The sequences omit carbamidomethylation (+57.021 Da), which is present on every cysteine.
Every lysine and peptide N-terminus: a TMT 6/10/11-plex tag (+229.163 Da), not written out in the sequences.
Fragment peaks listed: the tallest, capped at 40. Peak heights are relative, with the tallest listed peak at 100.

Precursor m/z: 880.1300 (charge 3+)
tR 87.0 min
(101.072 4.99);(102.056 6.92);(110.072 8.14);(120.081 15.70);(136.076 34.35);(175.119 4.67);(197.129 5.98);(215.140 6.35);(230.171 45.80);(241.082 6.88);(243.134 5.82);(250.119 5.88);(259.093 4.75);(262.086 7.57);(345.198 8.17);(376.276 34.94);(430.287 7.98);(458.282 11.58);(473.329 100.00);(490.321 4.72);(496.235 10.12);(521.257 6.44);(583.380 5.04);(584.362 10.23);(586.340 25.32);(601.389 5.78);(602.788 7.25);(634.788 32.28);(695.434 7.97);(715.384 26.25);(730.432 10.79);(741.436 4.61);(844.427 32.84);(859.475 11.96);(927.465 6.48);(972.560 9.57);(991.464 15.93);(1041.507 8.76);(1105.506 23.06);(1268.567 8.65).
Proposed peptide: DLQEEM(+15.99)NYITAIIEEQPK
Match probability: 0.99
Matched intensity: 82%
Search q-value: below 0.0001
Protein: Protein farnesyltransferase/geranylgeranyltransferase type-1 subunit alpha (Fnta, Q61239)
Residues: 147-164
Observed mass: 2637.368 Da
What each peak is:
m/z 376.276: y1 +K
m/z 473.329: y2 +P
m/z 601.389: y3 +Q
m/z 730.432: y4 +E
m/z 859.475: y5 +E
m/z 972.560: y6 +I
m/z 345.198: b1 +D
m/z 458.282: b2 +L
m/z 586.340: b3 +Q
m/z 715.384: b4 +E
m/z 844.427: b5 +E
m/z 991.464: b6 +M(+15.99)
m/z 1105.506: b7 +N
m/z 1268.567: b8 +Y
m/z 583.380: y3-H2O
m/z 584.362: y3-NH3
m/z 927.465: b6-CH4SO
m/z 1041.507: b7-CH4SO
m/z 430.287: a2
m/z 197.129: int. IT-H2O
m/z 215.140: int. IT
m/z 241.082: int. EE-H2O
m/z 243.134: int. IE
m/z 259.093: int. EE
m/z 262.086: int. M(+15.99)N
m/z 101.072: Imm-Q
m/z 102.056: Imm-E
m/z 136.076: Imm-Y
m/z 230.171: tag ion

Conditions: The material is from Mus musculus. Sample conditions: material: skeletal muscle. The proteins had been digested by trypsin. Instrument used: Q Exactive HF.